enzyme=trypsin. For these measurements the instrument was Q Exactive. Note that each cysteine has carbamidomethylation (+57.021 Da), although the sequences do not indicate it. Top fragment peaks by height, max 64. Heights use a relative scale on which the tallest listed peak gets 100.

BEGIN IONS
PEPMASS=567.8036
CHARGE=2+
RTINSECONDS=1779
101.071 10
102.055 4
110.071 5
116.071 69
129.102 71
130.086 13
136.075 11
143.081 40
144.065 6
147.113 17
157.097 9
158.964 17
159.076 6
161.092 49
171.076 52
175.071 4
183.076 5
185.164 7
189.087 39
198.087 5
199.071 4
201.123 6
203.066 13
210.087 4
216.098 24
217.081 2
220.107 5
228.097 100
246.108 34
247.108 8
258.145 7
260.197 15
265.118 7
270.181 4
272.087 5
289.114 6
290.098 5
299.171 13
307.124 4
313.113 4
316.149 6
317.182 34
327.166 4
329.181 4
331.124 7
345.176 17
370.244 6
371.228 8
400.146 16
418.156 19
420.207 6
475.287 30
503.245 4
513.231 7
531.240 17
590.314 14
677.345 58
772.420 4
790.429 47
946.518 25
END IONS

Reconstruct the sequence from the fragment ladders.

The precursor ion at m/z 567.8036 carries charge 2+, so its neutral mass is 1133.593 Da.

The y series is read from the C-terminus and starts from water plus a proton (19.018):
y1 147.113: +128.095 = K
y2 260.197: +113.084 = L/I
y4 475.287: +215.090 = a mass that would fit N + T, or Q + S
y5 590.314: +115.027 = D
y6 677.345: +87.031 = S
y7 790.429: +113.084 = L/I
y 946.518: +156.089 = a mass that would fit R, or G + V
MH+ - last y ion: 188.08 = a mass that would fit G + M, or S + T

b series, N-terminal end first, starting from the mass of a proton (1.007):
b2 189.087: +188.080 = a mass that would fit G + M, or S + T
b3 246.108: +57.021 = G
b4 345.176: +99.068 = V

Result: [188.080 Da]GVLSD[215.090 Da]LK, incomplete where a mass is shown. Leu and Ile weigh the same, so both are written L.

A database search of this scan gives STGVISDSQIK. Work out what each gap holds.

ST weighs 188.080, for the gap of 188.080.
SQ weighs 215.091, for the gap of 215.090.
The whole peptide comes to 1133.593 Da, against 1133.593 measured.

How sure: 99%
Ions assigned:
101.071  immonium Q
129.102  y1-H2O
130.086  y1-NH3
147.113  y1
157.097  int(GV)
159.076  int(TG)
161.092  a2
171.076  b2-H2O
175.071  int(SD-CO)
189.087  b2
198.087  int(SQ-H2O)
201.123  int(IS)
203.066  int(SD)
216.098  int(SQ)
228.097  b3-H2O
246.108  b3
258.145  int(TGV)
260.197  y2
270.181  int(GVI)
272.087  int(SDS-H2O)
290.098  int(SDS)
313.113  int(DSQ-H2O)
316.149  int(ISD)
317.182  a4
327.166  b4-H2O
329.181  int(SQI)
331.124  int(DSQ)
345.176  b4
370.244  y3-H2O
371.228  y3-NH3
418.156  int(SDSQ)
475.287  y4
590.314  y5
677.345  y6
772.420  y7-H2O
790.429  y7
946.518  y9